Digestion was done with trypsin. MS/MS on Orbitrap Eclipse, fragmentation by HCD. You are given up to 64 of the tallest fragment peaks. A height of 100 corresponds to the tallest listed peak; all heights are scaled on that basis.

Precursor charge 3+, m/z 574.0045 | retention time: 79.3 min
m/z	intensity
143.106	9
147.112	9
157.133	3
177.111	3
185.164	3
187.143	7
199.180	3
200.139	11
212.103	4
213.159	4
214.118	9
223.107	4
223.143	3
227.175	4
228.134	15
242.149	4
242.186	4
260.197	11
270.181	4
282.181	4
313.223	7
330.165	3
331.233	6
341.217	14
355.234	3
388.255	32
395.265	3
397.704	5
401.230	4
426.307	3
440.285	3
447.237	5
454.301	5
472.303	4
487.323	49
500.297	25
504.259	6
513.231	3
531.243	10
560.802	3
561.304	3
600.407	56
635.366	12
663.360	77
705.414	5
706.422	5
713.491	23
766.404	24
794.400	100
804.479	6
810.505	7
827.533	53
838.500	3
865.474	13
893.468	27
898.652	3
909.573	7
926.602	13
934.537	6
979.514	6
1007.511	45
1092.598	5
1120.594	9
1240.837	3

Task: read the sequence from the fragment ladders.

Neutral mass 1718.992 Da (precursor m/z 574.0045, 3+).

y series, C-terminal end first, starting from the mass of water plus a proton (19.018):
y1 147.112: +128.094 = K
y2 260.197: +113.085 = L/I
y3 331.233: +71.036 = A
y4 388.255: +57.022 = G
y5 487.323: +99.068 = V
y6 600.407: +113.084 = L/I
y7 713.491: +113.084 = L/I
y8 827.533: +114.042 = N
y9 926.602: +99.069 = V
MH+ minus the last y ion: 793.40 = a stretch of undetermined residues

Reading from the N-terminal end, the b series starts at a proton (1.007):
b(n) 401.230: +400.223 = a stretch of undetermined residues
b(n) 500.297: +99.067 = V
b(n) 663.360: +163.063 = Y
b(n) 794.400: +131.040 = M
b(n) 893.468: +99.068 = V
b(n) 1007.511: +114.043 = N
b(n) 1120.594: +113.083 = L/I

What the steps support is (400.223 Da)VYMVNLLVGALK; they leave the rest open. Leu and Ile weigh the same, so both are written L.

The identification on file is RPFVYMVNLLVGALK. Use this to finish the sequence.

RPF weighs 400.222, for the gap of 400.223.
Peptide mass: 1718.991 Da (calculated).

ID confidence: confident
Assigned peaks:
  147.11 y1
  185.16 int. LV-CO
  199.18 int. LL-CO
  200.14 int. NL-CO
  213.16 int. LV
  214.12 int. VN
  227.18 int. LL
  228.13 int. NL
  242.15 int. GAL
  242.19 y2-H2O
  260.20 y2
  270.18 int. LVG
  313.22 y3-H2O
  331.23 y3
  341.22 int. NLL
  388.26 y4
  397.70 b6++
  401.23 b3
  440.29 int. VNLL
  447.24 b7++
  472.30 a4
  487.32 y5
  500.30 b4
  504.26 b8++
  560.80 b9++
  561.30 b9++ 13C
  600.41 y6
  635.37 a5
  663.36 b5
  713.49 y7
  766.40 a6
  794.40 b6
  810.51 y8-NH3
  827.53 y8
  865.47 a7
  893.47 b7
  909.57 y9-NH3
  926.60 y9
  979.51 a8
  1007.51 b8
  1092.60 a9
  1120.59 b9